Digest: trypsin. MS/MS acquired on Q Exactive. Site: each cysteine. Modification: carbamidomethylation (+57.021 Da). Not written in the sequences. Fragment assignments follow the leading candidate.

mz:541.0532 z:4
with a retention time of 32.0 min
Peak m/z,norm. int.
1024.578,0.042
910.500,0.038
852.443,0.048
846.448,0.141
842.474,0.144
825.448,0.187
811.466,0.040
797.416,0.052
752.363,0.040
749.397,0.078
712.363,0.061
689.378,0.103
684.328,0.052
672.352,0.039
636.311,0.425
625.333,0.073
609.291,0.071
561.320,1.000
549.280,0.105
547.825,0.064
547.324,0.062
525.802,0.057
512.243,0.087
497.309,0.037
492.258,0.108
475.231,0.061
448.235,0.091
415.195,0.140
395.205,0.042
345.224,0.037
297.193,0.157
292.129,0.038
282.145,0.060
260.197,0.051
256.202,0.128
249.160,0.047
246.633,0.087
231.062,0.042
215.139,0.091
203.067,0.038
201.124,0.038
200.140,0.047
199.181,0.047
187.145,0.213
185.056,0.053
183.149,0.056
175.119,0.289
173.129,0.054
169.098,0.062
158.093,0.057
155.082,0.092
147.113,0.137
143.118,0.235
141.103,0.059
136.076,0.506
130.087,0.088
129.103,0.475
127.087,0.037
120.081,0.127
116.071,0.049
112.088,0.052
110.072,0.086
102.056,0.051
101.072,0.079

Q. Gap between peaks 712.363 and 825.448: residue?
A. Difference 113.085, in line with leucine or isoleucine (L/I) (residue mass 113.084).

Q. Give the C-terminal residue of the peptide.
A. The residue is arginine (R).

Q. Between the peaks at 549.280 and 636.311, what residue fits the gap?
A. Observed difference: 87.031. Matching residue: serine (S). Residue mass: 87.032.

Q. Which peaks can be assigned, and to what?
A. 175.12: y1, 395.21: y3, 492.26: y4, 246.63: y4 2+, 549.28: y5, 636.31: y6, 749.40: y7, 846.45: y8, 415.20: b3, 512.24: b4, 625.33: b5, 712.36: b6, 825.45: b7, 525.80: b9 2+, 561.32: b10 2+, 158.09: y1-NH3, 475.23: y4-NH3, 127.09: internal GP-CO, 141.10: internal PA-CO, 155.08: internal GP, 169.10: internal PA, 173.13: internal LS-CO, 201.12: internal LS, 297.19: internal KPA, 102.06: imm. E, 112.09: imm. R-NH3, 136.08: imm. Y

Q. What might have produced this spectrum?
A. REEPLSLKPAPPPISGPGYR
Certainty: very strong, 99%

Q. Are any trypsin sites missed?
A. The count is 1, after R1.

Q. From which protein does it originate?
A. Fibrinogen beta chain (FGB, F6PH38), residues 57 to 76.

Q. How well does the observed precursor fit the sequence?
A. Error +6.7 ppm vs. calculated m/z 541.0496.

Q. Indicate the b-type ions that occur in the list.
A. b3, b4, b5, b6, b7, b9 and b10.